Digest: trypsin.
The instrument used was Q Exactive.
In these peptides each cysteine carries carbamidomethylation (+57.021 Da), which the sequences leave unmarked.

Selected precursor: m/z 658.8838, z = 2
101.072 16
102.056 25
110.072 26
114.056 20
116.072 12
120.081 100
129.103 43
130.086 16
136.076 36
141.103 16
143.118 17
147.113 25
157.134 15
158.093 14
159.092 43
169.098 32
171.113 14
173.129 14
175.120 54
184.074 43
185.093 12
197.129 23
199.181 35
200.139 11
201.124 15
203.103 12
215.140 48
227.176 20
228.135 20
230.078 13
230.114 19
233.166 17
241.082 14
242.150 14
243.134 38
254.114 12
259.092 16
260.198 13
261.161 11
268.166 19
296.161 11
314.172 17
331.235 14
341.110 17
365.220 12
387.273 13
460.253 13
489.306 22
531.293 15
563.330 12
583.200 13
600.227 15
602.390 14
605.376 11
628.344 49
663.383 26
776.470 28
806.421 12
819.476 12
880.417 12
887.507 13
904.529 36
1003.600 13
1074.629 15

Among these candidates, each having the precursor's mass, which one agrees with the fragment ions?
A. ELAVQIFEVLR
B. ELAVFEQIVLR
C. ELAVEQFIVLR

Candidate A: ELAVQIFEVLR. A count of matched b and y ions gives 9 for A, 7 for B and 7 for C.

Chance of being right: 0.99
Annotation:
101.072  immonium Q
102.056  a1
120.081  immonium F
158.093  y1-17
175.120  y1
215.140  a2
243.134  b2
296.161  b3-18
314.172  b3
387.273  y3
663.383  y5
776.470  y6
887.507  y7-17
904.529  y7
1003.600  y8
1074.629  y9